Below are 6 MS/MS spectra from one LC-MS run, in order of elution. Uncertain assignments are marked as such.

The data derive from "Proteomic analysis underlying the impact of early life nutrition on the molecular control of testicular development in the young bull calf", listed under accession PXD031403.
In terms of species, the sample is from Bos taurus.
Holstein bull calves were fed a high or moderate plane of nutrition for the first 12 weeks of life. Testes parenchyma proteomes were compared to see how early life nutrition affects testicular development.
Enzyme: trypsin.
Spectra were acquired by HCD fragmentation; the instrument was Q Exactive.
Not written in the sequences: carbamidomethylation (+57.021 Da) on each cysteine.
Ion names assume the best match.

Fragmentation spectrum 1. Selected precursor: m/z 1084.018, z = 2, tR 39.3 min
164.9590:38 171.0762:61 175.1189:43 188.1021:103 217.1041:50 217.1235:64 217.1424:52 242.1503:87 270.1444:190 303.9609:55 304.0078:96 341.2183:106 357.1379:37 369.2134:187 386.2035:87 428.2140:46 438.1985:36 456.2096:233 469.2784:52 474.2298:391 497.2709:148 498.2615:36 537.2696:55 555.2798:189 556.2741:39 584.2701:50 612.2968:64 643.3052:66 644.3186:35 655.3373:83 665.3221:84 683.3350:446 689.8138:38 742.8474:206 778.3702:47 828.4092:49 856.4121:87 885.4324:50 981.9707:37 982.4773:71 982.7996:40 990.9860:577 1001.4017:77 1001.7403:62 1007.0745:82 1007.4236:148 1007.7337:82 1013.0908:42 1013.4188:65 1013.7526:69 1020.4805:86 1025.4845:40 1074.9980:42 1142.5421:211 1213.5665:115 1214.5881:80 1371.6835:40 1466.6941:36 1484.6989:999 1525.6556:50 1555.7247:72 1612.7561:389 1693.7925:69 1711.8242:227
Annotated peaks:
  171.08 internal P[+15.9949]G
  175.12 y1+
  270.14 internal P[+15.9949]GV
  357.14 b4+
  369.21 internal P[+15.9949]GVV
  428.21 a5+
  438.20 b5-H2O+
  456.21 b5+
  474.23 y4+
  497.27 internal P[+15.9949]GVVGA
  537.27 b6-H2O+
  555.28 b6+
  612.30 b7+
  655.34 a8+
  665.32 b8-H2O+
  683.34 b8+
  742.85 y16++
  778.37 y17++
  828.41 y8+
  856.41 y19++
  885.43 y9+
  981.97 y22-H2O++
  982.48 y22-NH3++
  990.99 y22++
  1025.48 b12+
  1075.00 p-H2O++
  1142.54 y12+
  1213.57 y13+
  1466.69 y16-H2O+
  1484.70 y16+
  1555.72 y17+
  1612.76 y18+
  1693.79 b20+
  1711.82 y19+
Possible peptides:
1. GEP[+15.9949]GVVGAP[+15.9949]GTAGP[+15.9949]SGPSGLP[+15.9949]GER | medium

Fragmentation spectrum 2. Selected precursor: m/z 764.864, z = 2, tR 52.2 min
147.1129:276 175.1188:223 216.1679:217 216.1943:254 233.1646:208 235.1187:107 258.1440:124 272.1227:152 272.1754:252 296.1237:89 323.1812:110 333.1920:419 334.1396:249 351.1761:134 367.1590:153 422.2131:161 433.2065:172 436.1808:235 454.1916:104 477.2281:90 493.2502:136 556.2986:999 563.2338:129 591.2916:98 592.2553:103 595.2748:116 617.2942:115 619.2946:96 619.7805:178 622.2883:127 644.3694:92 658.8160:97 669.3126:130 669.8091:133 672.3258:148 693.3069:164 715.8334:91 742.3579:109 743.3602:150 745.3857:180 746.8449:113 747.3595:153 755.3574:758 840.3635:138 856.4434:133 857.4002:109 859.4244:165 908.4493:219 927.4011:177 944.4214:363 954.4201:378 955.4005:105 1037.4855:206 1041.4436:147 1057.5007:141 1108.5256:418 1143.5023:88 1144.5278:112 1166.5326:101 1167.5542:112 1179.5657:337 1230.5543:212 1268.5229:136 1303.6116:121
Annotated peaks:
  175.12 y1+
  296.12 b3-NH3+
  367.16 b4-NH3+
  454.19 b5-NH3+
  556.30 y4+
  742.36 y6+
  743.36 y6+ 13C
  755.36 p-H2O++
  857.40 b9+
  927.40 y8-NH3+
  944.42 y8+
  954.42 b10-H2O+
  955.40 b10-NH3+
  1057.50 y9+
  1144.53 y10+
Possible peptides:
1. QPSASLSDADPFHR isolated at M+1 | high
PTMs: none; Molecular formula: C65H98N20O23; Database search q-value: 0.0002; Species: Bos taurus

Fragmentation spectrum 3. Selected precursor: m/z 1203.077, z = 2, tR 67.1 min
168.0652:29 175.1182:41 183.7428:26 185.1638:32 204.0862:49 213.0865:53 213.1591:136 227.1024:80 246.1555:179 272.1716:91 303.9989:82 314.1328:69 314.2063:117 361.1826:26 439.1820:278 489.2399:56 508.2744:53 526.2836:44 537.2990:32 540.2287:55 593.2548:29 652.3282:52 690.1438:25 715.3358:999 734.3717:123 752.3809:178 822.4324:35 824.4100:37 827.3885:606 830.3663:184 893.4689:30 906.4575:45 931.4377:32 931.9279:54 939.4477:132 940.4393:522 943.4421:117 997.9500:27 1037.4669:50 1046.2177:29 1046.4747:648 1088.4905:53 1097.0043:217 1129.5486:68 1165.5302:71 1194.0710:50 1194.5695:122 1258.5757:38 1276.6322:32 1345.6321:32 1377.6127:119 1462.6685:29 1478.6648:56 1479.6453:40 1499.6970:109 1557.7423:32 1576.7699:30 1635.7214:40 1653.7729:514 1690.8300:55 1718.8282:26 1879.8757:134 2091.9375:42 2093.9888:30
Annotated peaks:
  175.12 y1+
  185.16 a2+
  213.09 internal PD
  213.16 b2+
  227.10 internal PE
  246.16 y2+
  314.13 internal TPD
  314.21 b3+
  361.18 y3+
  439.18 internal PDPE
  489.24 y4+
  508.27 b5-H2O+
  526.28 b5+
  593.25 internal PDPEPG
  715.34 y6+
  734.37 b7-H2O+
  752.38 b7+
  827.39 y16++
  830.37 y7+
  906.46 b9+
  931.44 y18-H2O++
  931.93 y18-NH3++
  940.44 y18++
  943.44 y8+
  997.95 y19++
  1037.47 y20-H2O++
  1046.47 y20++
  1088.49 y21-NH3++
  1097.00 y21++
  1129.55 y10+
  1194.07 p-H2O++
  1194.57 p-NH3++
  1258.58 y11+
  1345.63 y12+
  1499.70 y14+
  1653.77 y16+
  1690.83 b17+
  1879.88 y18+
  2091.94 y20+
Possible peptides:
1. VLTPDPEPGPGSESVLDPEQDAR | medium

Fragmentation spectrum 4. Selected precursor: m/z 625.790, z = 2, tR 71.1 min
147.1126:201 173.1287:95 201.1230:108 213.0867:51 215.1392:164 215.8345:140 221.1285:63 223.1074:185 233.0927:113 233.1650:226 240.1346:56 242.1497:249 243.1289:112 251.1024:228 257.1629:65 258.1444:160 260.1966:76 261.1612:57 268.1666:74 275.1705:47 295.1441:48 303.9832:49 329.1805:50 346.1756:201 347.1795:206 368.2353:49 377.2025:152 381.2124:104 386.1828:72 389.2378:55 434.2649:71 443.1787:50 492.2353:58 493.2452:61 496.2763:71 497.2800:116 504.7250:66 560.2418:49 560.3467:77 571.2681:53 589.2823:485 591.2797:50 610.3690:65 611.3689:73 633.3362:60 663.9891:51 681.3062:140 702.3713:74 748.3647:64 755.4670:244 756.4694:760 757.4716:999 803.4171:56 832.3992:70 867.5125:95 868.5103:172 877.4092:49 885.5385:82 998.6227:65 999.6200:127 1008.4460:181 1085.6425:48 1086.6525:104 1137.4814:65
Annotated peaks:
  147.11 y1+
  215.14 a2+
  346.18 a3+
  504.73 y8++
  560.24 y9-H2O++
  633.34 y5+
  748.36 y6+
  877.41 y7+
  1008.45 y8+
  1137.48 y9+
Possible peptides:
1. IEMEDWKGDK | fairly high
PTMs: none; Molecular formula: C54H83N13O19S; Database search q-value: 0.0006; Species: Bos taurus

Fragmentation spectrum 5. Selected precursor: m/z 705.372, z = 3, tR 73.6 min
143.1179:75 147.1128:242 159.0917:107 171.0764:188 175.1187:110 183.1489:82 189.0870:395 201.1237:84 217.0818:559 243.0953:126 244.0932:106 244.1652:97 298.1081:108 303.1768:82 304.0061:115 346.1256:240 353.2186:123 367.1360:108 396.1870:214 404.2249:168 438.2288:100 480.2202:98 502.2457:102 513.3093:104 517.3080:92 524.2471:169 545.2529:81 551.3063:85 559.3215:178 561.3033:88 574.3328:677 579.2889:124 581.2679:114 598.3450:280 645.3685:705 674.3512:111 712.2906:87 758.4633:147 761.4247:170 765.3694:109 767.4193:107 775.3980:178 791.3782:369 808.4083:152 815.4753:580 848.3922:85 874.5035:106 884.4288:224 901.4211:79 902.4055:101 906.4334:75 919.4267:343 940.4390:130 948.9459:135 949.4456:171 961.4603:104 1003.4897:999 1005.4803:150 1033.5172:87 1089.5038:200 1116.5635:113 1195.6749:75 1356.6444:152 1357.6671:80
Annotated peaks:
  171.08 internal P[+15.9949]G
  175.12 y1+
  303.18 y3+
  396.19 b5+
  404.22 y4+
  513.31 y11++
  517.31 y5+
  524.25 b6+
  574.33 y6+
  581.27 b7+
  598.35 y13++
  645.37 y7+
  758.46 y8+
  767.42 y17++
  791.38 b9+
  815.48 y9+
  848.39 b10+
  901.42 b11-H2O+
  902.41 b11-NH3+
  919.43 b11+
  1089.50 b13+
  1195.67 y13+
  1356.64 b16+
Possible peptides:
1. GAP[+15.9949]GPQGPP[+15.9949]GAP[+15.9949]GPLGIAGLTGAR | medium

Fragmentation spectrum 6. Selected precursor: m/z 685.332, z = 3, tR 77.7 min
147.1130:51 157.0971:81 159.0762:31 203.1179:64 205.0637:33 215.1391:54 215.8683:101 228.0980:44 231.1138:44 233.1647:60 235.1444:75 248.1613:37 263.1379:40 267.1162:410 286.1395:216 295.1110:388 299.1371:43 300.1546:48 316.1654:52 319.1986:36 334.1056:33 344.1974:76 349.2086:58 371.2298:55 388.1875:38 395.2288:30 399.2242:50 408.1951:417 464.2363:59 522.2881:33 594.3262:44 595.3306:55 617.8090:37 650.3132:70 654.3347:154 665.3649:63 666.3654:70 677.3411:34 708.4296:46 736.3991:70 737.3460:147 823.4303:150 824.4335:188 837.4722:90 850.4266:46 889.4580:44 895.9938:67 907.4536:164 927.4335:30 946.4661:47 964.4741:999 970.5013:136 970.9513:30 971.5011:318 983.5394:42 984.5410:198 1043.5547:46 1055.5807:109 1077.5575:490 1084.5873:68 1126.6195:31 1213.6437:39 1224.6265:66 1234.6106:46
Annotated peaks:
  147.11 y1+
  248.16 y2+
  319.20 y3+
  371.23 b4+
Possible peptides:
1. SLGLWTTSPESSSREDATK isolated at M+2 | very low